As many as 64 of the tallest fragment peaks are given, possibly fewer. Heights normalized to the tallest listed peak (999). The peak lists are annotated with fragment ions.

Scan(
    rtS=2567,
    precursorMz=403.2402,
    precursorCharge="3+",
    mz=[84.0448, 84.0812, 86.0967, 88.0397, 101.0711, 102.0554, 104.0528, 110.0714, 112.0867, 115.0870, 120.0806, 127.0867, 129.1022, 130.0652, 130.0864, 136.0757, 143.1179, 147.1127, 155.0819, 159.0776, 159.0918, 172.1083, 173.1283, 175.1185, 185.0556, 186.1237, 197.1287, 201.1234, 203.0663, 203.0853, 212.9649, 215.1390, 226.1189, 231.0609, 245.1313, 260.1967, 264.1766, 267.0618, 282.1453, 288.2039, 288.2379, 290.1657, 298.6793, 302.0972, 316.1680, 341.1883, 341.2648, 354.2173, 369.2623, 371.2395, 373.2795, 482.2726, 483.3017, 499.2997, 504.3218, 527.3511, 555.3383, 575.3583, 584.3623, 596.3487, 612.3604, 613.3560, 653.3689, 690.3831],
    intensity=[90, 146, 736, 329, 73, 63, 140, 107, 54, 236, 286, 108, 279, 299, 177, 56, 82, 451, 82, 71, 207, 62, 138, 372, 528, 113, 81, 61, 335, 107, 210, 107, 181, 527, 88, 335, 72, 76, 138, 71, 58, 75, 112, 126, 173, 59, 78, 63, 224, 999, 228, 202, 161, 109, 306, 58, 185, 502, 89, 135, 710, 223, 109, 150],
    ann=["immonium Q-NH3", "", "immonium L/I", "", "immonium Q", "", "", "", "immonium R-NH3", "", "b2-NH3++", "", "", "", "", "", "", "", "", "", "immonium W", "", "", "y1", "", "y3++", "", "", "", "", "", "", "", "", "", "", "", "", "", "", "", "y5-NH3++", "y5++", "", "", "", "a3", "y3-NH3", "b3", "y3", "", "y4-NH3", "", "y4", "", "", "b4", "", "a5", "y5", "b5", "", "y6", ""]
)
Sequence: RVLWGPQPVR
Certainty: confident
Modified residues: none
Mass error: +0.2 ppm
Share of listed intensity explained: 39%
Protein match: Cadherin-16 (CDH16, Q5E9G7)
Protein's organism: Bos taurus
Measured neutral mass: 1206.699 Da
Likely also present: DDAMLLK (2+, m/z 403.21): 147.1127 is y1 | 231.0609 is b2 | 260.1967 is y2 | 302.0972 is b3 | 373.2795 is y3 | 504.3218 is y4 | 575.3583 is y5 | 690.3831 is y6

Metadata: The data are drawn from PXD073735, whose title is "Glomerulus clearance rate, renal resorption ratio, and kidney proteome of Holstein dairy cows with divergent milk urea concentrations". The specimen is from Bos taurus. Conditions of this sample: strain: German Holstein; material: kidney cortex and medulla; medium: total mixed ration, 15% crude protein. The digestion used trypsin. Instrument of acquisition: Q Exactive HF.